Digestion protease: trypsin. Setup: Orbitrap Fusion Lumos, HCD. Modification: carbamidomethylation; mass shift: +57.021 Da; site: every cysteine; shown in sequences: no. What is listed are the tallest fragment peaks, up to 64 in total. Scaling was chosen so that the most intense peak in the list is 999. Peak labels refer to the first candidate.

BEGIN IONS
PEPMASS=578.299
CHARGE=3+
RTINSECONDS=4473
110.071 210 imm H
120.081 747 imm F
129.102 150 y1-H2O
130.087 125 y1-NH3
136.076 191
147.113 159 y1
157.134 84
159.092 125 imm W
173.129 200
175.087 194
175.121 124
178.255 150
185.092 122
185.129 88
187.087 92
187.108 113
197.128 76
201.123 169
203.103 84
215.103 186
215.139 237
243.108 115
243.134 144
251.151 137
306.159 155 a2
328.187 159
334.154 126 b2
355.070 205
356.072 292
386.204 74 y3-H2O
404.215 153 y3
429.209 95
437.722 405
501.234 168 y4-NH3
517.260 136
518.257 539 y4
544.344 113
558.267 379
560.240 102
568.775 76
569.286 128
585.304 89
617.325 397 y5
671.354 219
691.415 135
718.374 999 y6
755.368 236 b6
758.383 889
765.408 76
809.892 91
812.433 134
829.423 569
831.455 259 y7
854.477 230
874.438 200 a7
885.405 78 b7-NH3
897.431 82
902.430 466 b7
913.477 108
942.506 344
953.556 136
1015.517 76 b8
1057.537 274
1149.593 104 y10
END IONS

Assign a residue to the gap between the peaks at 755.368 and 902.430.
The spacing of 147.062 matches phenylalanine (F), whose residue mass is 147.068.

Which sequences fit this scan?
{"FWLHNGFITVNQEK": "almost certain"}
Looks chimeric with: VDLASLGYYR, 2+, precursor 578.80. Ions: y1 175.121, b2 215.103, b3 328.187, y4 558.267, y5 671.354, y6 758.383, y7 829.423, y8 942.506, y9 1057.537